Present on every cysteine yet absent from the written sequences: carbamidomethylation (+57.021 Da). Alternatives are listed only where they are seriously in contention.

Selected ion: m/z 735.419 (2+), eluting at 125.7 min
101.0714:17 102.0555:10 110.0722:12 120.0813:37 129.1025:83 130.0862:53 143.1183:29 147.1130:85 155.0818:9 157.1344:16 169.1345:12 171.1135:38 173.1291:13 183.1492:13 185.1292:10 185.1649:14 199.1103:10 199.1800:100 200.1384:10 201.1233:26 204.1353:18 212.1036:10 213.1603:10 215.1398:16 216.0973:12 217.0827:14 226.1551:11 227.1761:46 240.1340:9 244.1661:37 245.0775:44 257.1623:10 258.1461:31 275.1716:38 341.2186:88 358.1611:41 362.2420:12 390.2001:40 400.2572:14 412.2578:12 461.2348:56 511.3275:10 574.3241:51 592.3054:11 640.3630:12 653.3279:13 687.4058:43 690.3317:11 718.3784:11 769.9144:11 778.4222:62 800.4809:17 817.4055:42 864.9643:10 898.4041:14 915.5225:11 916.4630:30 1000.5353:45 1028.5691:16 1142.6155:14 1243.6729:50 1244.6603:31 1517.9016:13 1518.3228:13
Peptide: LLTNNNLLLADQK
Certainty: near certain
Modifications: none
Formula: C64H112N18O21
Theoretical neutral mass: 1468.8249 Da
Matched intensity: 50%
Organism: Homo sapiens
Order not fixed by the main ion series: none
Annotated peaks:
Imm-Q 101.0714
y1-H2O 129.1025
y1-NH3 130.0862
y1 147.1130
a2 199.1800
b2 227.1761
y2-H2O 257.1623
y2-NH3 258.1461
y2 275.1716
int NLL 341.2186
y3 390.2001
y4 461.2348
y5 574.3241
b6-NH3 653.3279
y6 687.4058
y7 800.4809
y9 1028.5691
y10 1142.6155
y11 1243.6729

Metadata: The sample was obtained from Homo sapiens. Frag. method: HCD.